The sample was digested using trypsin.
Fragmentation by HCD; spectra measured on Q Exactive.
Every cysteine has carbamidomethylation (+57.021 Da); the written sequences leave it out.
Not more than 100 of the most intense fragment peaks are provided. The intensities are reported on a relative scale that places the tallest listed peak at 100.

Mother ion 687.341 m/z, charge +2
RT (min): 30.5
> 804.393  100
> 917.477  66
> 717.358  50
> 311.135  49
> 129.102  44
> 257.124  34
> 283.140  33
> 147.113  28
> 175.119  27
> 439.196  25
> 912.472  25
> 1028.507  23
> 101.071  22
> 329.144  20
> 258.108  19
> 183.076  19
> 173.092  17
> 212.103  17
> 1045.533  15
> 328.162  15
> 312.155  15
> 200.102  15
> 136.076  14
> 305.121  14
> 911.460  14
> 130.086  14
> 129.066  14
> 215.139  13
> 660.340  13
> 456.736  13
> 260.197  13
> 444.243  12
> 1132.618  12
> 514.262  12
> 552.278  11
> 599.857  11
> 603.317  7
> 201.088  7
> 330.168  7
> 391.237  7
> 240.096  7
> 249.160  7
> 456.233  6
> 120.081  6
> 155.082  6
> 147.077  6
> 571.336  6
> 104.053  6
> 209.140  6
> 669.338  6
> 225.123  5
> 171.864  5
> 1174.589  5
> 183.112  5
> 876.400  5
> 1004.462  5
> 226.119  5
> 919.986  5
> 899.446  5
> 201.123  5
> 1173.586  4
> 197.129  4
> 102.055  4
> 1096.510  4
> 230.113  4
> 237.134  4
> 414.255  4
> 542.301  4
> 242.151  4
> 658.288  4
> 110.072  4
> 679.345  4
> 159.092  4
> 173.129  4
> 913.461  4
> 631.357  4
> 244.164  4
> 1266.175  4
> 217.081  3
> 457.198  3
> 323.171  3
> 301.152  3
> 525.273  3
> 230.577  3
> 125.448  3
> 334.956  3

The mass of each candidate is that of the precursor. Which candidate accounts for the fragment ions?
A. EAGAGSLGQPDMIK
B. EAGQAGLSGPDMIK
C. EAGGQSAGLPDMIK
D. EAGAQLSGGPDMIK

D, sequence EAGAQLSGGPDMIK.

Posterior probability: 99%
Fragment matches: 101.07 (imm(Q)) | 102.06 (a1) | 104.05 (imm(M)) | 129.07 (int AG) | 129.10 (y1-H2O) | 130.09 (y1-NH3) | 147.11 (y1) | 155.08 (int GP) | 173.09 (a2) | 173.13 (int LS-CO) | 183.08 (b2-H2O) | 183.11 (int LS-H2O) | 200.10 (int AQ) | 201.09 (b2) | 201.12 (int LS) | 212.10 (int GGP) | 230.11 (a3) | 240.10 (b3-H2O) | 242.15 (int QL) | 257.12 (int GAQ) | 258.11 (b3) | 260.20 (y2) | 301.15 (a4) | 311.14 (b4-H2O) | 328.16 (int AGAQ) | 329.14 (b4) | 391.24 (y3) | 439.20 (b5-H2O) | 457.20 (b5) | 514.26 (y10-H2O++) | 552.28 (b6-H2O) | 603.32 (y5) | 660.34 (y6) | 717.36 (y7) | 804.39 (y8) | 917.48 (y9) | 1028.51 (y10-NH3) | 1045.53 (y10) | 1173.59 (y12) | 1174.59 (y12 13C)